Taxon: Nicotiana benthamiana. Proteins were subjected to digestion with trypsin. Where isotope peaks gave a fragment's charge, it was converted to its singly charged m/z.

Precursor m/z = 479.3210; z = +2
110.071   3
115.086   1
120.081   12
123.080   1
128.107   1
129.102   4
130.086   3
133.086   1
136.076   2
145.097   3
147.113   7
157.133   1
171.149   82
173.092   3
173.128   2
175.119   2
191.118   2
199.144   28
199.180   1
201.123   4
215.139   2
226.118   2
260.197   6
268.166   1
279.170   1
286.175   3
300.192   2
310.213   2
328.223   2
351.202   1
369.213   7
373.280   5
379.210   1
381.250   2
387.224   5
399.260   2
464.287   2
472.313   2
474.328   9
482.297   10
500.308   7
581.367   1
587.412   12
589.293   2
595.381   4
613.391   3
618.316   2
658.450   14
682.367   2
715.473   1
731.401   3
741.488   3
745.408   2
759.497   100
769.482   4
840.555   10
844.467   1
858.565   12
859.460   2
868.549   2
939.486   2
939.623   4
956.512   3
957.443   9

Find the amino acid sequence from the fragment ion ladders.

The precursor, m/z 479.3210 with charge state 2+, has neutral mass 956.627 Da.

y ions: C-terminus first, starting mass water plus a proton (19.018):
y1 147.113: +128.095 = K
y2 260.197: +113.084 = L/I
y3 373.280: +113.083 = L/I
y4 474.328: +101.048 = T
y5 587.412: +113.084 = L/I
y6 658.450: +71.038 = A
y7 759.497: +101.047 = T
y8 858.565: +99.068 = V
Subtracting the last y ion from MH+: 99.07 = V

b ions in order from the N-terminus, measured from a proton (1.007):
b2 199.144: +198.137 = possibly V + V
b3 300.192: +101.048 = T

Answer: the peptide is VVTALTLLK, with calculated mass 956.627 Da. The masses do not tell L from I, so that choice is not read from the ladders.

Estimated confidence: almost certain, 99%
Annotated peaks:
* 147.113 = y1
* 260.197 = y2
* 373.280 = y3
* 474.328 = y4
* 587.412 = y5
* 658.450 = y6
* 759.497 = y7
* 858.565 = y8
* 199.144 = b2
* 300.192 = b3
* 129.102 = y1-H2O
* 130.086 = y1-NH3
* 741.488 = y7-H2O
* 840.555 = y8-H2O
* 171.149 = a2
* 145.097 = int. TA-CO
* 173.092 = int. TA
* 173.128 = int. VT-CO
* 201.123 = int. VT
* 215.139 = int. LT
* 268.166 = int. TAL-H2O
* 286.175 = int. TAL
* 310.213 = int. LTL-H2O
* 328.223 = int. LTL
* 387.224 = int. TALT
* 399.260 = int. ALTL